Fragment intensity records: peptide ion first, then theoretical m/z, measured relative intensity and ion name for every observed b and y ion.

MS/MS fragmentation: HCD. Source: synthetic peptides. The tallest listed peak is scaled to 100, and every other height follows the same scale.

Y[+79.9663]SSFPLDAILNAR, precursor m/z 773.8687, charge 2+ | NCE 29
175.119 -- 1 y1+
246.156 -- 2 y2+
331.069 -- 19 b2+
360.199 -- 5 y3+
418.101 -- 16 b3+
473.283 -- 10 y4+
491.788 -- 22 y9++
565.169 -- 1 b4+
565.322 -- 11 y10++
586.367 -- 6 y5+
657.404 -- 9 y6+
772.431 -- 13 y7+
885.515 -- 6 y8+
982.568 -- 100 y9+
1129.636 -- 5 y10+
1216.668 -- 4 y11+

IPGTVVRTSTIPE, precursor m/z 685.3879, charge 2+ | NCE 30
148.060 -- 3 y1+
211.144 -- 3 b2+
245.113 -- 100 y2+
358.197 -- 2 y3+
369.213 -- 1 b4+
506.793 -- 9 b10++
563.335 -- 4 b11++
628.846 -- 6 y12++
803.426 -- 2 y7+
902.494 -- 3 y8+
1001.563 -- 2 y9+
1012.579 -- 23 b10+
1125.663 -- 29 b11+
1159.632 -- 7 y11+
1256.684 -- 4 y12+

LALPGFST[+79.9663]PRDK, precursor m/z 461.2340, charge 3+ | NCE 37
147.113 -- 14 y1+
185.128 -- 89 b2+
258.150 -- 16 y4++
262.140 -- 3 y2+
515.294 -- 100 y4+
542.745 -- 11 y9++
783.340 -- 8 y6+
987.430 -- 10 y8+

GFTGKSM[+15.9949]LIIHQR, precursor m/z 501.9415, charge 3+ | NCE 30
175.119 -- 20 y1+
205.097 -- 33 b2+
220.622 -- 13 y3++
277.164 -- 12 y4++
303.178 -- 19 y2+
306.145 -- 7 b3+
333.706 -- 7 y5++
363.166 -- 3 b4+
390.248 -- 3 y6++
419.710 -- 2 b8++
440.236 -- 70 y3+
463.766 -- 1 y7++
491.261 -- 2 b5+
507.282 -- 17 y8++
553.320 -- 97 y4+
571.329 -- 16 y9++
578.293 -- 3 b6+
599.840 -- 56 y10++
650.364 -- 100 y11++
666.405 -- 28 y5+
725.329 -- 11 b7+
779.489 -- 13 y6+
838.413 -- 19 b8+
926.524 -- 3 y7+
951.497 -- 4 b9+
1013.556 -- 9 y8+

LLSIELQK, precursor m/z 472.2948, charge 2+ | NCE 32
147.113 -- 6 y1+
227.175 -- 33 b2+
259.153 -- 1 y4++
275.171 -- 21 y2+
314.207 -- 5 b3+
388.255 -- 24 y3+
517.298 -- 20 y4+
556.334 -- 1 b5+
630.382 -- 11 y5+
717.414 -- 100 y6+
830.498 -- 18 y7+

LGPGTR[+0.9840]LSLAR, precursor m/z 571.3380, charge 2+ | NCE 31
171.113 -- 6 b2+
175.119 -- 9 y1+
246.156 -- 6 y2+
325.187 -- 4 b4+
359.240 -- 6 y3+
426.235 -- 3 b5+
446.272 -- 31 y4+
484.282 -- 9 b10++
486.285 -- 100 y9++
514.796 -- 34 y10++
559.356 -- 57 y5+
716.441 -- 15 y6+
817.489 -- 10 y7+
874.510 -- 17 y8+
971.563 -- 10 y9+
1028.585 -- 6 y10+

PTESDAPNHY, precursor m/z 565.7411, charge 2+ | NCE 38
182.081 -- 2 y1+
199.108 -- 46 b2+
319.140 -- 100 y2+
328.150 -- 11 b3+
433.183 -- 15 y3+
475.204 -- 2 b9++
530.236 -- 87 y4+
601.273 -- 56 y5+
698.299 -- 3 b7+
716.300 -- 10 y6+
803.332 -- 26 y7+
812.342 -- 4 b8+
932.374 -- 20 y8+
1033.422 -- 31 y9+

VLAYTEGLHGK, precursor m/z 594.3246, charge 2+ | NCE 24
204.134 -- 8 y2+
213.160 -- 57 b2+
284.197 -- 27 b3+
341.193 -- 7 y3+
371.198 -- 1 y7++
447.260 -- 4 b4+
452.730 -- 6 y8++
454.277 -- 1 y4+
488.248 -- 53 y9++
511.299 -- 9 y5+
544.790 -- 33 y10++
548.308 -- 1 b5+
640.341 -- 11 y6+
677.350 -- 1 b6+
741.389 -- 38 y7+
847.456 -- 2 b8+
904.452 -- 39 y8+
975.489 -- 100 y9+
984.515 -- 7 b9+
1041.536 -- 1 b10+
1088.573 -- 5 y10+

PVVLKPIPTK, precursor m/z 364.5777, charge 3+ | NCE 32
147.113 -- 22 y1+
173.110 -- 1 y3++
197.128 -- 60 b2+
248.160 -- 23 y2+
278.179 -- 4 y5++
296.197 -- 39 b3+
317.718 -- 6 b6++
342.226 -- 2 y6++
345.213 -- 100 y3+
374.260 -- 1 b7++
409.281 -- 5 b4+
448.302 -- 2 y8++
458.297 -- 7 y4+
537.376 -- 4 b5+
555.350 -- 21 y5+
683.445 -- 7 y6+
796.529 -- 6 y7+

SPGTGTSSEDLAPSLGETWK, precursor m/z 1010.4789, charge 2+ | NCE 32
147.113 -- 6 y1+
185.092 -- 8 b2+
242.114 -- 7 b3+
333.192 -- 12 y2+
343.161 -- 8 b4+
400.183 -- 4 b5+
434.240 -- 13 y3+
501.230 -- 4 b6+
563.282 -- 5 y4+
588.262 -- 3 b7+
620.304 -- 21 y5+
733.388 -- 10 y6+
804.337 -- 2 b9+
820.420 -- 8 y7+
917.473 -- 100 y8+
919.364 -- 7 b10+
966.963 -- 12 y19++
988.510 -- 35 y9+
1032.448 -- 5 b11+
1101.594 -- 14 y10+
1103.485 -- 10 b12+
1216.621 -- 15 y11+
1287.570 -- 1 b14+
1345.663 -- 8 y12+
1432.695 -- 15 y13+
1519.728 -- 15 y14+
1620.775 -- 6 y15+
1677.797 -- 9 y16+
1778.844 -- 1 y17+
1835.866 -- 6 y18+

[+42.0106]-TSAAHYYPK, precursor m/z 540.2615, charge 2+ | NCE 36
147.113 -- 25 y1+
231.098 -- 4 b2+
244.166 -- 100 y2+
302.135 -- 23 b3+
337.151 -- 1 b6++
354.179 -- 20 y5++
373.172 -- 14 b4+
389.698 -- 15 y6++
407.229 -- 31 y3+
425.216 -- 10 y7++
468.732 -- 25 y8++
510.231 -- 47 b5+
570.292 -- 19 y4+
673.294 -- 35 b6+
707.351 -- 19 y5+
778.388 -- 19 y6+
836.357 -- 15 b7+
849.425 -- 10 y7+
936.457 -- 12 y8+